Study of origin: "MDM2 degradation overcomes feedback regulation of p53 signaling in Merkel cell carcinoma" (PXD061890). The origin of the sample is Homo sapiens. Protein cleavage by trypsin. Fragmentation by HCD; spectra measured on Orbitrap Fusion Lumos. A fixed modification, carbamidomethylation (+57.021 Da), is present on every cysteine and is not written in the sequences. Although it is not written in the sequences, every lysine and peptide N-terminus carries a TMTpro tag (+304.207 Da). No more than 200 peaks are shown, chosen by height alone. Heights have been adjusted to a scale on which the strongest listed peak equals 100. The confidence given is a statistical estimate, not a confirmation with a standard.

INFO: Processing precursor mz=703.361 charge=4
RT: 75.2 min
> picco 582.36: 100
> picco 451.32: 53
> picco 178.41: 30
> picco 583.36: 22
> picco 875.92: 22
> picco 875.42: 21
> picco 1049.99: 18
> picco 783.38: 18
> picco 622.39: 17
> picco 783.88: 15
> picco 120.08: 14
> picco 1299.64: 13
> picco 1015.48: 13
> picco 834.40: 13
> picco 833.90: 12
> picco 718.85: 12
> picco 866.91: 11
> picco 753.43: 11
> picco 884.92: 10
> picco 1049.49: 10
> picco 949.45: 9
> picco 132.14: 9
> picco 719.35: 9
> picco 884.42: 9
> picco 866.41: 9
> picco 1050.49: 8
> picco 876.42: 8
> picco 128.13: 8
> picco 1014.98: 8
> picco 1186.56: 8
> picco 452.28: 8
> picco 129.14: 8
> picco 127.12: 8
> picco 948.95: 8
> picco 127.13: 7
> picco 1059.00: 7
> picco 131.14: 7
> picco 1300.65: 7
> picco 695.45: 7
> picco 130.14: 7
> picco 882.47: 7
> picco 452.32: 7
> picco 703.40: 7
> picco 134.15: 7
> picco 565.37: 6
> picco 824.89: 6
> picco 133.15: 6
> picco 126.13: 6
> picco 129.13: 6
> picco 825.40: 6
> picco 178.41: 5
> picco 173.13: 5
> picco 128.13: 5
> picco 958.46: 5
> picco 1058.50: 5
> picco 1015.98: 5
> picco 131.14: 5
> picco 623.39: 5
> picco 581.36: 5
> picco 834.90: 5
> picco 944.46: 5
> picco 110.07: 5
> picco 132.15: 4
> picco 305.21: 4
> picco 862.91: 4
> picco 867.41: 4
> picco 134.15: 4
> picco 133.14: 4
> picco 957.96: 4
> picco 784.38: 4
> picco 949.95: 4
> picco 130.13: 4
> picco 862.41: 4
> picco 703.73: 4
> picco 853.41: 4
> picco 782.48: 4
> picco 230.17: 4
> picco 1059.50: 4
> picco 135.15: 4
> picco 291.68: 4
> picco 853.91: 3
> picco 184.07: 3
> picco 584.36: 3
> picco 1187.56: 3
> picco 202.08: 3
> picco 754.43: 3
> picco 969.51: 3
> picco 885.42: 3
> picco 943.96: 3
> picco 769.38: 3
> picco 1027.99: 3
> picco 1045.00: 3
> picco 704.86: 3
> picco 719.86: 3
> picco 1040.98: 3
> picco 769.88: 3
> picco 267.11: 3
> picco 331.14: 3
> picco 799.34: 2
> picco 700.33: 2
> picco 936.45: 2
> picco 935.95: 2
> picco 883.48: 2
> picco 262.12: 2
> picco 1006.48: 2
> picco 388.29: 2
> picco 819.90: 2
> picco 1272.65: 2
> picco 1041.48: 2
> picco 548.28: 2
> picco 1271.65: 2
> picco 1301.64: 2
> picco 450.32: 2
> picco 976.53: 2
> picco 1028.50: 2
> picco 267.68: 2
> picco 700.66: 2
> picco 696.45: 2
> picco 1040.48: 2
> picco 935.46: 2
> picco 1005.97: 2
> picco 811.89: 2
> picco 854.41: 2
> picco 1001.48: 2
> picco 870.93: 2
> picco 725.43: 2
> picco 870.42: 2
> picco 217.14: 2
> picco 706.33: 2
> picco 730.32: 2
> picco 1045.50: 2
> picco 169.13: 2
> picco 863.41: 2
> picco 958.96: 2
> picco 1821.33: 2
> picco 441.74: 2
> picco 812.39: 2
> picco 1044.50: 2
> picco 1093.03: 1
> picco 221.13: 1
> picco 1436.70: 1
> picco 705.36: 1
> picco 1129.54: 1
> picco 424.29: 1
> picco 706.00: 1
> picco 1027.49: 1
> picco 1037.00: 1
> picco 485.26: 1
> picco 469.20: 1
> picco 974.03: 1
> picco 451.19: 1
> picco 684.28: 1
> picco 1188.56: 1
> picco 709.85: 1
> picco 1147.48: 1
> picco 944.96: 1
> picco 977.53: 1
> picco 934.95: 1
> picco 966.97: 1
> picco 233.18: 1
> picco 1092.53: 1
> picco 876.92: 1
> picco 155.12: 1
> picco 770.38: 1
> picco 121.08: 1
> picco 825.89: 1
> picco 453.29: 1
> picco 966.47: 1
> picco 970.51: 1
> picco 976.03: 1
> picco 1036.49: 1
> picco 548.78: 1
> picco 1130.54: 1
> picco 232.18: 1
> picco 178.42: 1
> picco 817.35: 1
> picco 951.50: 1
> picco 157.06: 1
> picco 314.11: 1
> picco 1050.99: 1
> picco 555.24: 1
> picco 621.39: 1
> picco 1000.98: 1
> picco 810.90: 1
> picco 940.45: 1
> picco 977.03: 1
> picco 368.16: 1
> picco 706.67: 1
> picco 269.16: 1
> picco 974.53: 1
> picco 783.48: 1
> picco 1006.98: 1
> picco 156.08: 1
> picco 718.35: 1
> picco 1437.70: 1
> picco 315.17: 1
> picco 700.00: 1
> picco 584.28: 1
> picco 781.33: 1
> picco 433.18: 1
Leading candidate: FLGMESCGIHETTFNSIMK
Match probability: 0.99
Mods: only the fixed ones
Elemental formula: C111[13C]14H198N26[15N]4O36S3
Cleavages seen: 18 of 18
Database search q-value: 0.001
Neutral mass: 2809.415 Da
Cleavage: one end was not made by the enzyme
Peak annotations: 110.07 [Imm-H] | 120.08 [Imm-F] | 121.08 [Imm-F M+1] | 126.13 [reporter] | 127.12 [reporter] | 127.13 [reporter] | 128.13 [reporter] | 128.13 [reporter] | 129.13 [reporter] | 129.14 [reporter] | 130.13 [reporter] | 130.14 [reporter] | 131.14 [reporter] | 131.14 [reporter] | 132.14 [reporter] | 132.15 [reporter] | 133.14 [reporter] | 133.15 [reporter] | 134.15 [reporter] | 134.15 [reporter] | 135.15 [reporter] | 184.07 [internal NS-H2O] | 202.08 [internal NS] | 262.12 [internal FN] | 267.11 [internal HE] | 291.68 [y2^2+] | 305.21 [tag ion] | 315.17 [internal NSI] | 368.16 [internal HET] | 424.29 [a1] | 451.32 [y1] | 452.28 [b1] | 452.32 [y1 M+1] | 453.29 [b1 M+1] | 469.20 [internal HETT] | 565.37 [b2] | 582.36 [y2] | 583.36 [y2 M+1] | 622.39 [b3] | 623.39 [b3 M+1] | 695.45 [y3] | 696.45 [y3 M+1] | 709.85 [b10-H2O^2+] | 718.85 [b10^2+] | 719.35 [b10^2+ M+1] | 719.86 [b10^2+ M+2] | 725.43 [a4] | 753.43 [b4] | 754.43 [b4 M+1] | 782.48 [y4] | 783.38 [b11^2+] | 783.48 [y4 M+1] | 783.88 [b11^2+ M+1] | 784.38 [b11^2+ M+2] | 824.89 [b12-H2O^2+] | 825.40 [b12-H2O^2+ M+1] | 825.89 [b12-H2O^2+ M+2] | 833.90 [b12^2+] | 834.40 [b12^2+ M+1] | 834.90 [b12^2+ M+2] | 875.42 [b13-H2O^2+] | 875.92 [b13-H2O^2+ M+1] | 876.42 [b13-H2O^2+ M+2] | 876.92 [b13-H2O^2+ M+3] | 882.47 [b5] | 883.48 [b5 M+1] | 884.42 [b13^2+] | 884.92 [b13^2+ M+1] | 885.42 [b13^2+ M+2] | 948.95 [b14-H2O^2+] | 949.45 [b14-H2O^2+ M+1] | 949.95 [b14-H2O^2+ M+2] | 951.50 [b6-H2O] | 957.96 [b14^2+] | 958.46 [b14^2+ M+1] | 958.96 [b14^2+ M+2] | 969.51 [b6] | 970.51 [b6 M+1] | 1005.97 [b15-H2O^2+] | 1006.48 [b15-H2O^2+ M+1] | 1006.98 [b15-H2O^2+ M+2] | 1014.98 [b15^2+] | 1015.48 [b15^2+ M+1] | 1015.98 [b15^2+ M+2] | 1049.49 [b16-H2O^2+] | 1049.99 [b16-NH3^2+] | 1050.49 [b16-NH3^2+ M+1] | 1050.99 [b16-NH3^2+ M+2] | 1058.50 [b16^2+] | 1059.00 [b16^2+ M+1] | 1059.50 [b16^2+ M+2] | 1129.54 [b7] | 1130.54 [b7 M+1] | 1186.56 [b8] | 1187.56 [b8 M+1] | 1188.56 [b8 M+2] | 1271.65 [a9] | 1272.65 [a9 M+1] | 1299.64 [b9] | 1300.65 [b9 M+1] | 1301.64 [b9 M+2] | 1436.70 [b10] | 1437.70 [b10 M+1]